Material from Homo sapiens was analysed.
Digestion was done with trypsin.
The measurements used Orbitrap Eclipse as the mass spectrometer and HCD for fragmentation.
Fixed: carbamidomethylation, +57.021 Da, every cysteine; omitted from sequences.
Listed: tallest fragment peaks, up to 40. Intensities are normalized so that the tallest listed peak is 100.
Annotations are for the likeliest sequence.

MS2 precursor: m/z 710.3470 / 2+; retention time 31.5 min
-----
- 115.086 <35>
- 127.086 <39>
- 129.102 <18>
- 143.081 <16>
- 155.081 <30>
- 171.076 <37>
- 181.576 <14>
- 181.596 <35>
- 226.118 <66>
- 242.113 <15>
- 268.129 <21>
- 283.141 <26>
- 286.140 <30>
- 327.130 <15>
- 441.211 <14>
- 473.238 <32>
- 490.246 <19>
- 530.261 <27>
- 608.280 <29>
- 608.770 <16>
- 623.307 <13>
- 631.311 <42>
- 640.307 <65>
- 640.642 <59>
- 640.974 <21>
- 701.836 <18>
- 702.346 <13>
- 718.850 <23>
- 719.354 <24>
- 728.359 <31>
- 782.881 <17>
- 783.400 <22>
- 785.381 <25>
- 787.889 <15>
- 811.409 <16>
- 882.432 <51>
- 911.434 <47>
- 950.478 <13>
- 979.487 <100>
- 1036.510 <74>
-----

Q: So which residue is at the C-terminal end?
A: Lysine [K].

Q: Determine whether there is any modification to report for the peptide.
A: No modification to report.

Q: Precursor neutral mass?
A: A neutral mass of 1418.679 Da follows from (m/z − 1.00728) × 2.

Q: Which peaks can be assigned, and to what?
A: y5 (473.238); y6 +G (530.261); y7 +T (631.311); y8 +P (728.359); y9 +G (785.381); y10 +P (882.432); y11 +P (979.487); y11^2 (490.246); y12 +G (1036.510); b5 (441.211); y1-H2O (129.102); prec-NH3^2 (701.836); int. GPQ (283.141); int. PGGD (327.130)

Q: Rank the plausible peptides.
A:
#1 TGPQGPPGPTGPGGDK: 99%

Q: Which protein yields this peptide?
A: Collagen alpha-1(III) chain (COL3A1, P02461), residues 614 to 629.

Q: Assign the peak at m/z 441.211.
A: It is b5 at m/z 441.211: the first 5 residues (TGPQG), charge 1+.

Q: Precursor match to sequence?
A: m/z (calc) = 710.3468; error = +0.3 ppm.